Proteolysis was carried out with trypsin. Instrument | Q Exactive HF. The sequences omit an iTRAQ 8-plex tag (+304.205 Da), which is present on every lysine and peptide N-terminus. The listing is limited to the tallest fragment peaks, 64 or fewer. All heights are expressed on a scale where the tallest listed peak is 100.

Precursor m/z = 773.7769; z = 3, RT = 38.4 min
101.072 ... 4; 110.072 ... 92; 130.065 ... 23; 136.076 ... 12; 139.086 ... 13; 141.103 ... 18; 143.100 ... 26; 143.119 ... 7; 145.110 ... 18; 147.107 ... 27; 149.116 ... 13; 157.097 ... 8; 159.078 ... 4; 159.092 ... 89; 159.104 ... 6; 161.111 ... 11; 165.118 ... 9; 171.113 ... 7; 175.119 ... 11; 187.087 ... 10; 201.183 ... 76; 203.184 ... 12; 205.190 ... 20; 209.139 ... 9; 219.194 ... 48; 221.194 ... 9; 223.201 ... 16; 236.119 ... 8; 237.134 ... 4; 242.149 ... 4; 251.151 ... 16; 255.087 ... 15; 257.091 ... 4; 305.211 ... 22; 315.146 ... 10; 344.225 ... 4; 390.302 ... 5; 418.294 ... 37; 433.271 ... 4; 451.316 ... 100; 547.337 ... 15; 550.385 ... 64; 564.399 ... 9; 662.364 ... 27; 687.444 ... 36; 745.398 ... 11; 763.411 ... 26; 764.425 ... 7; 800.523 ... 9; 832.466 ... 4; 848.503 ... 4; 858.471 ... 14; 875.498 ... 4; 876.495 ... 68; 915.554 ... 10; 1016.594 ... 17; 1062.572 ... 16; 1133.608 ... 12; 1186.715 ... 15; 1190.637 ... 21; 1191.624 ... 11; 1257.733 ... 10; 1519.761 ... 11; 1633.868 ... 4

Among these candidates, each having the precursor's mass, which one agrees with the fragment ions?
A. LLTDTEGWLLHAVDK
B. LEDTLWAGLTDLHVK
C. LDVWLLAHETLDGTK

Answer: B

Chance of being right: 0.99
Peak identities: y(1) = 451.316, y(2) = 550.385, y(3) = 687.444, y(3) 2+ = 344.225, y(4) = 800.523, y(5) = 915.554, y(6) = 1016.594, y(8) = 1186.715, y(9) = 1257.733, b(1) = 418.294, b(2) = 547.337, b(3) = 662.364, b(4) = 763.411, b(5) = 876.495, b(6) = 1062.572, b(7) = 1133.608, b(8) = 1190.637, b(4)-H2O = 745.398, a(1) = 390.302, a(5) = 848.503, int. GL-CO = 143.119, int. GL = 171.113, int. HV-CO = 209.139, int. HV = 237.134, int. AGL = 242.149, int. LH = 251.151, int. WAG = 315.146, imm(H) = 110.072, imm(W) = 159.092, cleaved tag = 305.211